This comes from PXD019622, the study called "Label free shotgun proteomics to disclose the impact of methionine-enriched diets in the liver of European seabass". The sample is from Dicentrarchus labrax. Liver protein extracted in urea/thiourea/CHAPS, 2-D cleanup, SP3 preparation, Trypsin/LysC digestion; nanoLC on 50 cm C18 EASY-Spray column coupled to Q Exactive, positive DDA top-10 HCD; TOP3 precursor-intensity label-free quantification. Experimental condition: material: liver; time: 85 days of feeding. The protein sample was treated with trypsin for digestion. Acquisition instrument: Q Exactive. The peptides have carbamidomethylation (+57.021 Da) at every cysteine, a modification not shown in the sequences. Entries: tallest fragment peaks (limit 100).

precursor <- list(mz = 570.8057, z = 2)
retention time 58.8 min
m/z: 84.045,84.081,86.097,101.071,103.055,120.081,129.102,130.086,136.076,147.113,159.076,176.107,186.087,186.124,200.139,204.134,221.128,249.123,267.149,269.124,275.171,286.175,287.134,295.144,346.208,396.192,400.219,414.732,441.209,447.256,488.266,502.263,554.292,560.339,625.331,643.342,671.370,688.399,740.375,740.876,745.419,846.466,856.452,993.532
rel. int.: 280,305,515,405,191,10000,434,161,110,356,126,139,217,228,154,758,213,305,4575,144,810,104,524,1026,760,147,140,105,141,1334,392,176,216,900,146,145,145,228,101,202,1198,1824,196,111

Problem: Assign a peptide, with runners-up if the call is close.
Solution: FFTGQITAAGK (confidence 0.99)

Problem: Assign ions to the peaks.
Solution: imm. Q-NH3 84.045, imm. K-NH3 84.081, imm. L/I 86.097, imm. Q 101.071, imm. F 120.081, y1-H2O 129.102, y1-NH3 130.086, y1 147.113, TG internal 159.076, GQ internal 186.087, y2-H2O 186.124, y2 204.134, FT-CO internal 221.128, FT internal 249.123, a2 267.149, TGQ-H2O internal 269.124, y3 275.171, ITA internal 286.175, TGQ internal 287.134, b2 295.144, y4 346.208, b3 396.192, TGQI internal 400.219, y9-H2O^2 414.732, y5 447.256, y10-H2O^2 488.266, y6 560.339, y7-NH3 671.370, y7 688.399, y8 745.419, y9 846.466, y10 993.532

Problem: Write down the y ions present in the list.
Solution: y1, y2, y3, y4, y5, y6, y7, y8, y9 and y10.

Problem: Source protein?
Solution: NAD(P) transhydrogenase, mitochondrial (nnt, A0A8P4GE10), residues 215 to 225 (shared; other genes: 6).

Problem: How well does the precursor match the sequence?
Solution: Calc. m/z 570.8060, error -0.6 ppm.